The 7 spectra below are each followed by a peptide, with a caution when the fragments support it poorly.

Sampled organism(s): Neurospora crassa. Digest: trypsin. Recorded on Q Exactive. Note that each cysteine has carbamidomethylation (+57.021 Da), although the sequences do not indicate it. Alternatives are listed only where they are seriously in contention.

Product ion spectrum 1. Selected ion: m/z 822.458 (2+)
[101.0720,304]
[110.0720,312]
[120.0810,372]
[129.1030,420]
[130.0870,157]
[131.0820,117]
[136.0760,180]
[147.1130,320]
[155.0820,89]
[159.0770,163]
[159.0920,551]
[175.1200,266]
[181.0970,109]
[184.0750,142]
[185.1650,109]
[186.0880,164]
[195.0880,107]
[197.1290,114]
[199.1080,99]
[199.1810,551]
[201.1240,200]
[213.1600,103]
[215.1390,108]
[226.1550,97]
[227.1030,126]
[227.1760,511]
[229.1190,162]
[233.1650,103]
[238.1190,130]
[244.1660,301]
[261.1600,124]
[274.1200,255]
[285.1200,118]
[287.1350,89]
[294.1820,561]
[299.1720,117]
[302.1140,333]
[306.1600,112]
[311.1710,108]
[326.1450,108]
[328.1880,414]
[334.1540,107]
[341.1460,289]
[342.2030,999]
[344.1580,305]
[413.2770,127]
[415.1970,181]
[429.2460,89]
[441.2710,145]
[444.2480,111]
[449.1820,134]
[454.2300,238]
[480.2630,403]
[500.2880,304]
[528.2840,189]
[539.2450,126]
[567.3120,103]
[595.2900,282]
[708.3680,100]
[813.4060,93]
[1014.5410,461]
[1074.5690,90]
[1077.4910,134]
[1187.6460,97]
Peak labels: [(147.11, "y1 +K"), (244.17, "y2 +P"), (1074.57, "y9"), (159.08, "b2 +SA"), (287.14, "b3 +Q"), (344.16, "b4 +G"), (129.10, "y1-18"), (130.09, "y1-17"), (226.16, "y2-18"), (326.15, "b4-18"), (131.08, "a2"), (101.07, "immonium Q"), (136.08, "immonium Y")]
Proposed peptide: SAQGILYTPDQLLPK (90%)
Explained intensity: 19%; Bonds covered: 6 of 14; Order not shown by the fragments: S1-A2, Y7-L13

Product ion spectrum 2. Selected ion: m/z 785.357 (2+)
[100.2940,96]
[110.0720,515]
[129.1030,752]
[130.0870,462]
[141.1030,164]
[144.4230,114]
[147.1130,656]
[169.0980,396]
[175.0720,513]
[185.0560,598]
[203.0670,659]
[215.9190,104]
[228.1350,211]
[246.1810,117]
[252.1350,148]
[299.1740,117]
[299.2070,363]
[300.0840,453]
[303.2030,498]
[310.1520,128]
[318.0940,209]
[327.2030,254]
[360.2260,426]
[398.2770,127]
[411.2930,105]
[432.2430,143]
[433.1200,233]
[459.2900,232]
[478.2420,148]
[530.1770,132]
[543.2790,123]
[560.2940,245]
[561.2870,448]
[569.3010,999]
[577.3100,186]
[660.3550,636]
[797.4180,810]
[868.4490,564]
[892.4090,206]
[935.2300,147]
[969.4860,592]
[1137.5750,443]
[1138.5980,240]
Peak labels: [(147.11, "y1 +K"), (246.18, "y2 +V"), (303.20, "y3 +G"), (432.24, "y4 +E"), (561.29, "y5 +E"), (660.36, "y6 +V"), (797.42, "y7 +H"), (868.45, "y8 +A"), (969.49, "y9 +T"), (1137.58, "y11 +PA"), (569.30, "y11^2"), (203.07, "b2 +DS"), (318.09, "b3 +D"), (433.12, "b4 +D"), (530.18, "b5 +P"), (129.10, "y1-18"), (130.09, "y1-17"), (543.28, "y5-18"), (560.29, "y11-18^2"), (185.06, "b2-18"), (300.08, "b3-18"), (175.07, "a2"), (141.10, "int(PA-28)"), (169.10, "int(PA)"), (310.15, "int(TAH)"), (478.24, "int(PATAH)"), (577.31, "int(PATAHV)"), (110.07, "immonium H")]
Proposed peptide: DSDDPATAHVEEGVK (99%)
Explained intensity: 80%; Bonds covered: 13 of 14; Order not shown by the fragments: D1-S2

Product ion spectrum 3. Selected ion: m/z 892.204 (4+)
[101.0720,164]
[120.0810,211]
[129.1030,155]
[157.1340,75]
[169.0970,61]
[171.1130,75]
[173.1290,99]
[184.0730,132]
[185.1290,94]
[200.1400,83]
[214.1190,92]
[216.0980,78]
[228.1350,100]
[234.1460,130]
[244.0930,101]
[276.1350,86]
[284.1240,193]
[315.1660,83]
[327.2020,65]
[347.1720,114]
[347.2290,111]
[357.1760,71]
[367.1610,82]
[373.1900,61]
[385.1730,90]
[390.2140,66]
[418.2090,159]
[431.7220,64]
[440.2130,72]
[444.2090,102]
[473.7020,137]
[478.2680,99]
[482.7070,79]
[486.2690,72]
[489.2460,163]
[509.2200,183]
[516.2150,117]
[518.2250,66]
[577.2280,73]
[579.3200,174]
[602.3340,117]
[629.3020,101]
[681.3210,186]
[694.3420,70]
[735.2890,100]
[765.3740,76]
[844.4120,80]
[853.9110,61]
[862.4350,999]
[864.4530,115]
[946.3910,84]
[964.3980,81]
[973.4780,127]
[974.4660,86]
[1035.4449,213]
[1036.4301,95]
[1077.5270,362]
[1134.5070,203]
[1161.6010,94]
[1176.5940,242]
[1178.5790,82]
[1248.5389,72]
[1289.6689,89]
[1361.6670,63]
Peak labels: [(234.15, "y2 +SK"), (347.23, "y3 +L"), (478.27, "y4 +M"), (579.32, "y5 +T"), (694.34, "y6 +D"), (765.37, "y7 +A"), (862.44, "y8 +P"), (431.72, "y8^2"), (1077.53, "y10 +SQ"), (1176.59, "y11 +V"), (1289.67, "y12 +I"), (577.23, "b5"), (735.29, "b7 +SA"), (964.40, "b9 +QT"), (482.71, "b9^2"), (1035.44, "b10 +A"), (518.23, "b10^2"), (1134.51, "b11 +V"), (1248.54, "b12 +N"), (681.32, "b13^2 +L"), (129.10, "y1-18"), (844.41, "y8-18"), (973.48, "y9-17"), (946.39, "b9-18"), (473.70, "b9-18^2"), (509.22, "b10-18^2"), (347.17, "a3"), (157.13, "int(IA-28)"), (169.10, "int(PA)"), (171.11, "int(AV)"), (185.13, "int(IA)"), (200.14, "int(NL-28)"), (214.12, "int(VN)"), (216.10, "int(SQ)"), (228.14, "int(NL)"), (276.14, "int(AGF)"), (284.12, "int(PAD)"), (315.17, "int(VSQ)"), (327.20, "int(VNL)"), (385.17, "int(PADT)"), (516.22, "int(PADTM)"), (101.07, "immonium Q"), (120.08, "immonium F")]
Proposed peptide: KDMSDSAQTAVNLGSGLIAGFAAAIVSQPADTMLSK (90%)
Explained intensity: 75%; Bonds covered: 17 of 35; Order not shown by the fragments: K1-D5, S6-A7, Q8-T9, G14-A24, S27-Q28, S35-K36

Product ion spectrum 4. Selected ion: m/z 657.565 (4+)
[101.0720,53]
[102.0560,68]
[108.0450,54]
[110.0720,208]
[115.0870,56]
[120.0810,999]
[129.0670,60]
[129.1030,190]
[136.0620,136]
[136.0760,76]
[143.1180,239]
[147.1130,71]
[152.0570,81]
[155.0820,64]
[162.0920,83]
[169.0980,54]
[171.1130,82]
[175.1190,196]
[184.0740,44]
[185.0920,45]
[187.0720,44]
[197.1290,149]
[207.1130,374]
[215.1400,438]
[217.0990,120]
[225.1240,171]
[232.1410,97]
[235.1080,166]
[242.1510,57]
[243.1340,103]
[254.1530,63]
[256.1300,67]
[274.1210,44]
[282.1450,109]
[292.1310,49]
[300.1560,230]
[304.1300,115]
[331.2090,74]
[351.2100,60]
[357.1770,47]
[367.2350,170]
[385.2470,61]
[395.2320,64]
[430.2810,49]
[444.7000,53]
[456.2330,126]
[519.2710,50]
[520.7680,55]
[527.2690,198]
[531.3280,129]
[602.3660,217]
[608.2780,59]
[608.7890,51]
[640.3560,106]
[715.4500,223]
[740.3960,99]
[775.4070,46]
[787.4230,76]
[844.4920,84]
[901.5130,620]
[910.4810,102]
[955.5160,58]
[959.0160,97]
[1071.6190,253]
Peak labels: [(175.12, "y1 +R"), (456.23, "y4 +GHS"), (527.27, "y5 +A"), (640.36, "y6 +L"), (787.42, "y7 +F"), (955.52, "y9 +PA"), (740.40, "y14^2"), (235.11, "b2 +FS"), (910.48, "y18-98^2"), (959.02, "y19-98^2"), (217.10, "b2-18"), (304.13, "b3-18"), (207.11, "a2"), (242.15, "int(LAG)"), (256.13, "int(PGT)"), (274.12, "int(SFG-18)"), (292.13, "int(SFG)"), (110.07, "immonium H"), (120.08, "immonium F")]
Proposed peptide: FSSFGSPGTLS(+79.97)PRPSSPAFLAGHSR (55%); alternatively FSSFGSPGT(+79.97)LSPRPSSPAFLAGHSR (20%)
These differ only in where the modification sits.

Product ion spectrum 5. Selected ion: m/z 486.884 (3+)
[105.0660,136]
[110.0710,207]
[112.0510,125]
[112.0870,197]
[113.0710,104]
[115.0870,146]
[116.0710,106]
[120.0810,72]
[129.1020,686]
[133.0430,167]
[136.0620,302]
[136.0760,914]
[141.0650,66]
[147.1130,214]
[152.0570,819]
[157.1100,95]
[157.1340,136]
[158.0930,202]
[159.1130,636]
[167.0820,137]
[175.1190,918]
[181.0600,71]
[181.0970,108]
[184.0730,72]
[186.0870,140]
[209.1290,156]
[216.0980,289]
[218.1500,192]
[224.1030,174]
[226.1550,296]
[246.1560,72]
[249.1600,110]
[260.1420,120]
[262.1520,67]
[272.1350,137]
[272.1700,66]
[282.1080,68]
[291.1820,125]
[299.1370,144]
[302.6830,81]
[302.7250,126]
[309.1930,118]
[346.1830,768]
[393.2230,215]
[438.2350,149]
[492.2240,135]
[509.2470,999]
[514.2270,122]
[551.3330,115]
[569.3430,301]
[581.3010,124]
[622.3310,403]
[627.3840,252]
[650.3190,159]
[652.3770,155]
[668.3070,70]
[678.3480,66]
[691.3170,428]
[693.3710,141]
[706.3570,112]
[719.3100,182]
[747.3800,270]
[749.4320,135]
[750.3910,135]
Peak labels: [(175.12, "y1 +R"), (346.18, "y3 +GN"), (509.25, "y4 +Y"), (622.33, "y5 +L"), (693.37, "y6 +A"), (750.39, "y7 +G"), (216.10, "b2 +SQ"), (157.11, "y1-18"), (158.09, "y1-17"), (272.14, "y2-17"), (492.22, "y4-17"), (299.14, "b3-18"), (514.23, "b5-98"), (668.31, "b7-98"), (112.09, "immonium R-17"), (136.08, "immonium Y")]
Proposed peptide: SQTQS(+79.97)PGALYGNR (70%); alternatively SQT(+79.97)QSPGALYGNR (25%)
These differ only in where the modification sits.

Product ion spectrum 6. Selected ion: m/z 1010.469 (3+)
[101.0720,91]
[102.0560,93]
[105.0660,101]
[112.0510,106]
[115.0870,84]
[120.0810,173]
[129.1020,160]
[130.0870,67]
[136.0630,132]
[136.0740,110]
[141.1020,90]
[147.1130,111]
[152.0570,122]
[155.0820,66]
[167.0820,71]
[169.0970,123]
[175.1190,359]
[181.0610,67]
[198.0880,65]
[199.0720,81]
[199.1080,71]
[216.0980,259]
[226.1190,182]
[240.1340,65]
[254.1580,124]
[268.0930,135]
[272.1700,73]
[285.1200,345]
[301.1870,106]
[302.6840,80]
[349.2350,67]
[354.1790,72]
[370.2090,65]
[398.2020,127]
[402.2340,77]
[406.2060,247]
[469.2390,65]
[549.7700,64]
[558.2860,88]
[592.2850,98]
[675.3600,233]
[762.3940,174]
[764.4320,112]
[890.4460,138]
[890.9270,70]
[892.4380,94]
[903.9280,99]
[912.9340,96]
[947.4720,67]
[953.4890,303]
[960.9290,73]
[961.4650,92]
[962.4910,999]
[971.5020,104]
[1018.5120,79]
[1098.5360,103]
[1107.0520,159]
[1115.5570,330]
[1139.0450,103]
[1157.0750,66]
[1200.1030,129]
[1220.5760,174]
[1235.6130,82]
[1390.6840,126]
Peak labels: [(175.12, "y1 +R"), (675.36, "y6"), (762.39, "y7 +S"), (890.45, "y8 +Q"), (1018.51, "y9 +Q"), (1115.56, "y10 +P"), (558.29, "y10^2"), (1139.05, "y20^2"), (216.10, "b2 +SQ"), (1098.54, "y10-17"), (549.77, "y10-17^2"), (1107.05, "y20-64^2"), (198.09, "b2-18"), (199.07, "b2-17"), (285.12, "b3-98"), (398.20, "b4-98"), (469.24, "b5-98"), (354.18, "int(PQQ)"), (101.07, "immonium Q"), (120.08, "immonium F"), (136.07, "immonium Y")]
Proposed peptide: SQS(+79.97)LASVPRPQM(+15.99)YQGSTPQQSPANAFR (65%); alternatively SQSLAS(+79.97)VPRPQM(+15.99)YQGSTPQQSPANAFR (15%)
These differ only in where the modification sits.

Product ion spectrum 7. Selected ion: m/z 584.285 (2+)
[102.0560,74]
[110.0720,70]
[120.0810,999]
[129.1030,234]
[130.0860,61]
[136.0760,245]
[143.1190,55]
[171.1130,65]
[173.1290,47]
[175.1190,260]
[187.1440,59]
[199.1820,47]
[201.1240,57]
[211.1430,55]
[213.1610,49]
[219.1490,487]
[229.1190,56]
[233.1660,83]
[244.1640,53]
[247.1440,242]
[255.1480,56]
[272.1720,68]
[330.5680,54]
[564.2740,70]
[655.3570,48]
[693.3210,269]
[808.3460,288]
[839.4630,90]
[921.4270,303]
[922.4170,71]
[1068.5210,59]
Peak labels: [(175.12, "y1 +R"), (272.17, "y2 +P"), (564.27, "y4 +EY"), (693.32, "y5 +E"), (808.35, "y6 +D"), (921.43, "y7 +I"), (247.14, "b2 +VF"), (255.15, "y2-17"), (219.15, "a2"), (201.12, "int(ID-28)"), (229.12, "int(ID)"), (102.06, "immonium E"), (120.08, "immonium F"), (136.08, "immonium Y")]
Proposed peptide: VFIDEEYPR (99%)
Explained intensity: 74%; Bonds covered: 6 of 8; Order not shown by the fragments: V1-F2, E6-Y7